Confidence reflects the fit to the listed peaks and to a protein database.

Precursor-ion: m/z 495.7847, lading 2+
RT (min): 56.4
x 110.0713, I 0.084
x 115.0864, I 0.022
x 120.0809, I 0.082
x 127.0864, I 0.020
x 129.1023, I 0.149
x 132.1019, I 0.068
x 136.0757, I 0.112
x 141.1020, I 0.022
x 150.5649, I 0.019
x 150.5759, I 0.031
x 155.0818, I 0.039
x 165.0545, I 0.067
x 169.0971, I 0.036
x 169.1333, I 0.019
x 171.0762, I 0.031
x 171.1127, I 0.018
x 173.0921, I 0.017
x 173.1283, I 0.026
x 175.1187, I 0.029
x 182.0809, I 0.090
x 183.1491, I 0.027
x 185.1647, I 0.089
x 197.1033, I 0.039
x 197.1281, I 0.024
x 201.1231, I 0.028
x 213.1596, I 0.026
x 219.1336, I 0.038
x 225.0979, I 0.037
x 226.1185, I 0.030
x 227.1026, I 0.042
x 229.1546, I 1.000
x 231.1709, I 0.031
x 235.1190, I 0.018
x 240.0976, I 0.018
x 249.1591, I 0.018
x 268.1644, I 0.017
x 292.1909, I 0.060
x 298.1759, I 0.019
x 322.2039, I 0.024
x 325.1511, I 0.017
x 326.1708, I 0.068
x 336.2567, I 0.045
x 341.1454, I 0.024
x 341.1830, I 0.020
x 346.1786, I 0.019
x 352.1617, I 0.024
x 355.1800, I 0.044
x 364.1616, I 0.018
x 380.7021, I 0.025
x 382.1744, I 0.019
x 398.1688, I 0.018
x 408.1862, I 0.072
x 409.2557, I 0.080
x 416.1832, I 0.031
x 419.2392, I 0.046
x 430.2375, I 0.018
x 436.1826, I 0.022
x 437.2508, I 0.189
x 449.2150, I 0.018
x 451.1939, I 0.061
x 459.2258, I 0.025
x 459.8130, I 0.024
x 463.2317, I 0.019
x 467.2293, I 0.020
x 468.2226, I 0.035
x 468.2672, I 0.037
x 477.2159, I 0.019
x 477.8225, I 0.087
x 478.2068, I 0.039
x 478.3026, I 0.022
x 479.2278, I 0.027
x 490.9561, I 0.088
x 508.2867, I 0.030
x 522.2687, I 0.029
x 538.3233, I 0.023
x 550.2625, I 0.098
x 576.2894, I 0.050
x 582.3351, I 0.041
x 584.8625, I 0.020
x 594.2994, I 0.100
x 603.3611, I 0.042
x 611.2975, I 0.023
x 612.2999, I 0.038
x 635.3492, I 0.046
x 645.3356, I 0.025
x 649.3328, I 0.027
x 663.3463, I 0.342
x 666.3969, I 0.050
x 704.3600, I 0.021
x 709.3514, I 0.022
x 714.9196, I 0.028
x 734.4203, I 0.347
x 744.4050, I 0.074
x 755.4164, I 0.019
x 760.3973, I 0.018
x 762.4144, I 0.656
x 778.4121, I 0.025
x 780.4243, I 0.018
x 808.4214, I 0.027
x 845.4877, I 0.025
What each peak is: 132.10 (y1) | 229.15 (y2) | 778.41 (y7) | 213.16 (b2) | 437.25 (b4) | 663.35 (b6) | 762.41 (b7) | 430.24 (b8++) | 760.40 (y7-H2O) | 380.70 (y7-H2O++) | 419.24 (b4-H2O) | 645.34 (b6-H2O) | 744.41 (b7-H2O) | 185.16 (a2) | 409.26 (a4) | 635.35 (a6) | 734.42 (a7) | 169.13 (internal VP-CO) | 197.10 (internal SH-CO) | 197.13 (internal VP) | 225.10 (internal SH) | 227.10 (internal PE) | 235.12 (internal HP) | 326.17 (internal PEV) | 364.16 (internal HPE) | 451.19 (internal SHPE) | 463.23 (internal HPEV) | 110.07 (H immonium)
Peptide: LVSHPEVPL
Est. probability: 99%
PTMs: none
Share of listed intensity explained: 57%
Backbone bonds with an ion: 5 of 8
Protein match: 2-aminomuconic semialdehyde dehydrogenase (ALDH8A1, Q9H2A2)
Residues: 218-226
Protein's organism: Homo sapiens
Stretches of unproven order: L1-V2, S3-H4, P5-E6

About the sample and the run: The origin of the sample is Homo sapiens. Sample conditions: extract: HLA-I bound peptides (immunoprecipitation). The peptides under study were measured in the absence of a protease digestion step. The instrument in this experiment was Orbitrap Fusion Lumos; ions were fragmented by HCD.